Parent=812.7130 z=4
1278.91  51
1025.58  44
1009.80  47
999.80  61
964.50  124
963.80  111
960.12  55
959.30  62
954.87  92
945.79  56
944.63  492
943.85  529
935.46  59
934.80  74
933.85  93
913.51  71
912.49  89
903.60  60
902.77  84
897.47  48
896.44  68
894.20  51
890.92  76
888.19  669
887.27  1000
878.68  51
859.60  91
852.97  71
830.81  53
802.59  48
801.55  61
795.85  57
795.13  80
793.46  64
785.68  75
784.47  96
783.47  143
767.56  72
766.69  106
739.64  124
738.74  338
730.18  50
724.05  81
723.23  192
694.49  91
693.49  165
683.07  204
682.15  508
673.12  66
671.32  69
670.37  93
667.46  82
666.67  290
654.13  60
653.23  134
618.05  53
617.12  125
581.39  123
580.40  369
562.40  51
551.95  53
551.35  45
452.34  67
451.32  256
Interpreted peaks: 451.32 y1, 580.40 y2, 693.49 y3, 682.15 y9++, 738.74 y10++, 795.13 y11++, 902.77 y13++, 959.30 y14++, 801.55 b5, 766.69 b12++, 887.27 b14++, 943.85 b15++, 562.40 y2-H2O, 783.47 b5-H2O, 452.34 y1 13C, 581.39 y2 13C, 694.49 y3 13C
Putative peptide: [TMTpro]-VLQGVNGEMVLSQLLPMAEQLLEK[TMTpro]
Posterior probability: 0.90
Could also be: n/a
Formula: C132[13C]14H249N31[15N]4O42S2; Calculated monoisotopic mass: 3246.8217 Da; Explained intensity: 45%; Bonds covered: 10 of 23; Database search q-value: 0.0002; Neutral mass: 3246.823 Da

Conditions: The specimen is from Homo sapiens. Conditions of this sample: strain: HEK293T; material: cultured cells; extract: AHA-labelled newly synthesized proteins, streptavidin enrichment. Digestion of the proteins employed trypsin. Tandem mass spectra were obtained on Orbitrap Fusion Lumos by means of CID fragmentation. Fragment masses are of low resolution, good to about 0.5 m/z.